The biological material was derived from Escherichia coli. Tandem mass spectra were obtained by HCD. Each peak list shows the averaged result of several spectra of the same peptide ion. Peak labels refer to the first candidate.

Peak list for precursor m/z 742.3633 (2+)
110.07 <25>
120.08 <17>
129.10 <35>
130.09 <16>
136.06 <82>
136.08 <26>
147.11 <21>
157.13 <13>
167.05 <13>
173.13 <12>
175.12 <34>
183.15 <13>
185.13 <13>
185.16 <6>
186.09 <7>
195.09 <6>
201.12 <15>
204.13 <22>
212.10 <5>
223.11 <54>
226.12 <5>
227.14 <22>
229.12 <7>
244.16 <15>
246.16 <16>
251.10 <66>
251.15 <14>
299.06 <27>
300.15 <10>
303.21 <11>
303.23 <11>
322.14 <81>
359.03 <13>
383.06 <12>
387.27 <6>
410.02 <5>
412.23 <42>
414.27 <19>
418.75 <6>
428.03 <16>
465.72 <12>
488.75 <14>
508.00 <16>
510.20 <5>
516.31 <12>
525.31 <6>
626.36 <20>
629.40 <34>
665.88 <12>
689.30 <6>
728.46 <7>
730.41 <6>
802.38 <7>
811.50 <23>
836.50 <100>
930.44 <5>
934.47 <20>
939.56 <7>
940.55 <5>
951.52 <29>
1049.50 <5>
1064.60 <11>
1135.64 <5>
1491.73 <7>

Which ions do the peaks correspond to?
175.12 [y1], 246.16 [y2], 510.20 [y4], 934.47 [y8], 1049.50 [y9], 251.10 [b2], 322.14 [b3], 412.23 [y4-H3PO4], 525.31 [y5-H3PO4], 626.36 [y6-H3PO4], 836.50 [y8-H3PO4], 418.75 [y8-H3PO4^2], 951.52 [y9-H3PO4], 1064.60 [y10-H3PO4], 1135.64 [y11-H3PO4], 223.11 [a2], 157.13 [internal AI-CO], 185.13 [internal AI], 201.12 [internal ID-CO], 229.12 [internal ID], 300.15 [internal AID], 136.08 [Imm-Y]

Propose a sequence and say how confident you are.
* SYAIDPITLPS[Phospho]AR [0.99]

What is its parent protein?
DNA topoisomerase 4 subunit A (parC, P0AFI2), residues 552 to 564.

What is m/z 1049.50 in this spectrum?
m/z 1049.50 is labelled y9, which refers to the last 9 residues (DPITLPSAR), charge 1+.

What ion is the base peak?
Assignment for m/z 836.50: y8-H3PO4, i.e. the last 8 residues (PITLPSAR), charge 1+ after loss of phosphoric acid.